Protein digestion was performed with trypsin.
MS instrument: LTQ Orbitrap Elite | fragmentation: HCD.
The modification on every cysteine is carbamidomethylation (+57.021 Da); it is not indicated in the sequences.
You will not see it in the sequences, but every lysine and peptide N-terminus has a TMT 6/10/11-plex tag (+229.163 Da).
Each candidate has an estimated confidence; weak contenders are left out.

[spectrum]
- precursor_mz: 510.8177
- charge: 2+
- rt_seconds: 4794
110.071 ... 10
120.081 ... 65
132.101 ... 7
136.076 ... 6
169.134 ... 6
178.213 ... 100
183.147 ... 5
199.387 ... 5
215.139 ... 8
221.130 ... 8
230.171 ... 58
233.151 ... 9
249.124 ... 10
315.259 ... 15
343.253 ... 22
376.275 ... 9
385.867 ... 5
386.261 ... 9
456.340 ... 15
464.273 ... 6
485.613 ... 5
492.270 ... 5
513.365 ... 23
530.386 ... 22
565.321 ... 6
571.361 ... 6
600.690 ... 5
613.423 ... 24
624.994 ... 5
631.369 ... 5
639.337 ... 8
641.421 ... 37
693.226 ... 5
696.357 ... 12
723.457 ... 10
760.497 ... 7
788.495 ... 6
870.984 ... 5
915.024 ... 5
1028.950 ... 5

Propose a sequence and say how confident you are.
LLGQFTL, probability 0.99

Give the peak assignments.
[(132.101, "y1"), (233.151, "y2"), (343.253, "b1"), (456.340, "b2"), (513.365, "b3"), (641.421, "b4"), (788.495, "b5"), (215.139, "y2-H2O"), (315.259, "a1"), (613.423, "a4"), (760.497, "a5"), (120.081, "F immonium"), (230.171, "cleaved tag")]

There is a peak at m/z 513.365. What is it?
m/z 513.365 is assigned as b3, that is, the first 3 residues (LLG), charge 1+.